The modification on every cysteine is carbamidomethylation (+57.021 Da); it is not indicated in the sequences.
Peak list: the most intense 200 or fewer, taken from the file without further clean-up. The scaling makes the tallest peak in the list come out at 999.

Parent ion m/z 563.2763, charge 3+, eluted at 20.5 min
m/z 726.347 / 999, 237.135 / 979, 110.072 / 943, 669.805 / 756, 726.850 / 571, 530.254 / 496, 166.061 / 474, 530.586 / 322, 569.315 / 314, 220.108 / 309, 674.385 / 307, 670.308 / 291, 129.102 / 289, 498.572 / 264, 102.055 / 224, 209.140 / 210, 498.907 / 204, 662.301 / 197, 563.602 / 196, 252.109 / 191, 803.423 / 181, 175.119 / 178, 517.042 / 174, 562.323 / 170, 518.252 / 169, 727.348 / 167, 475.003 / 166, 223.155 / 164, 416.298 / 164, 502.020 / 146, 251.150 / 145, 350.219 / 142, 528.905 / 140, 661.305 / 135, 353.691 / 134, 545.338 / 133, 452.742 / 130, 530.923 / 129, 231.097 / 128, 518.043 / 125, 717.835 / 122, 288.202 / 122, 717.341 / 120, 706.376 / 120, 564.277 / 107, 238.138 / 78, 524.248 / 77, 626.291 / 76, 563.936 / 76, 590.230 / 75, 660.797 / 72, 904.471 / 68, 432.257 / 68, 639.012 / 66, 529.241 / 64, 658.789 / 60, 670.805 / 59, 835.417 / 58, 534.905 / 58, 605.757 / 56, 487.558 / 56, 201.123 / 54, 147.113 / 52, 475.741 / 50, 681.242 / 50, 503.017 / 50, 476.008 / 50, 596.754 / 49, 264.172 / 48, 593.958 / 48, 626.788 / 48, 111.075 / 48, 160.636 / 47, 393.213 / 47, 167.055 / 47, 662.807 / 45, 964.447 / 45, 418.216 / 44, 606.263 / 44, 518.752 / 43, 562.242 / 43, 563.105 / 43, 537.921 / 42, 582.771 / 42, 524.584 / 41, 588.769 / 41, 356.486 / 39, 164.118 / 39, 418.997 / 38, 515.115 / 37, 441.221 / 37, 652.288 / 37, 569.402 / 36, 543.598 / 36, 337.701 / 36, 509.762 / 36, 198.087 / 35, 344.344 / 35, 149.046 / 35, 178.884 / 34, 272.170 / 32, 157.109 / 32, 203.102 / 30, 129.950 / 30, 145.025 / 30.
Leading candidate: VHLSSEAEEHHREK [99%]
Mods: none
Molecular formula: C70H110N24O25
Calculated monoisotopic mass: 1686.8074 Da
Precursor error: -0.2 ppm
Explained intensity: 57%
Organism: Homo sapiens
Order taken from the database: A7-E8, R12-E13
Ions assigned:
102.06 → immonium E
110.07 → immonium H
111.08 → immonium H iso1
129.10 → y_1-H2O+
147.11 → y_1+
201.12 → LS internal
209.14 → a_2+
223.16 → HL-CO internal
237.14 → b_2+
238.14 → b_2+ iso1
251.15 → HL internal
350.22 → b_3+
353.69 → y_5++
418.22 → y_6++
432.26 → y_3+
518.25 → y_8++
518.75 → y_8++ iso1
530.25 → y_13+++
530.59 → y_13+++ iso1
530.92 → y_13+++ iso2
569.32 → y_4+
582.77 → y_9++
626.29 → y_10++
626.79 → y_10++ iso1
660.80 → y_11-H2O++
669.81 → y_11++
670.31 → y_11++ iso1
670.81 → y_11++ iso2
706.38 → y_5+
717.34 → y_12-H2O++
717.84 → y_12-NH3++
726.35 → y_12++
726.85 → y_12++ iso1
727.35 → y_12++ iso2
835.42 → y_6+

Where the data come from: The sample was prepared from Homo sapiens. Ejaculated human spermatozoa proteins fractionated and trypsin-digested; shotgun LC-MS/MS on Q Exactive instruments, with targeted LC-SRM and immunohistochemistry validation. Recorded for this sample: material: ejaculated spermatozoa. Peptides were produced with trypsin as the protease. For these spectra the fragmentation method was HCD.